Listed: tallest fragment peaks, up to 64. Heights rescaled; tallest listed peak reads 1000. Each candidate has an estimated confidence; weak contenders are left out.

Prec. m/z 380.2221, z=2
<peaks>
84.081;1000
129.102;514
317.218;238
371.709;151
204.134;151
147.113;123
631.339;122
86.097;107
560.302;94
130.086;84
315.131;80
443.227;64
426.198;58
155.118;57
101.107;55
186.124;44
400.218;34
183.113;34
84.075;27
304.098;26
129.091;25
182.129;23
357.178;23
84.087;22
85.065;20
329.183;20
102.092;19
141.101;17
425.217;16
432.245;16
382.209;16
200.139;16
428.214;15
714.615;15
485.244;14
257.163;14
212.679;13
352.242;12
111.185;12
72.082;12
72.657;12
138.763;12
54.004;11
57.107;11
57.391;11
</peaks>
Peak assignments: 147.113 y1 +K | 204.134 y2 +G | 317.218 y3 +L | 432.245 y4 +D | 560.302 y6 +GA | 631.339 y7 +A | 200.139 b2 +KA | 257.163 b3 +G | 443.227 b5 +AD | 129.102 y1-H2O | 130.086 y1-NH3 | 186.124 y2-H2O | 182.129 b2-H2O | 183.113 b2-NH3 | 425.217 b5-H2O | 426.198 b5-NH3 | 101.107 a1 | 371.709 precursor-NH3++ | 315.131 int(AGAD) | 357.178 int(GADL) | 84.081 imm(K-NH3) | 86.097 imm(L/I)
Proposed peptides: {"KAGADLGK": "confident"}
Mods: none; Precursor mass error: +1.3 ppm; Bonds covered: 7 of 7; Source protein: DNA-binding protein HU-beta (SAMN05192540_2874, A0A1H4RI68); Position in protein: 80-87; Order taken from the database: none

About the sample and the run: Source species: Maribacter sp. MAR_2009_72. Experimental condition: strain: MAR_2009_72 (DSM 29384); material: cells; medium: HaHa_100V with 0.3 g/L casamino acids; treatment: galactose; dose: 2 g/L; time: harvest at OD600 0.25. Peptides were generated by digestion with trypsin. Peptides were fragmented with HCD and the spectra were recorded on Q Exactive HF.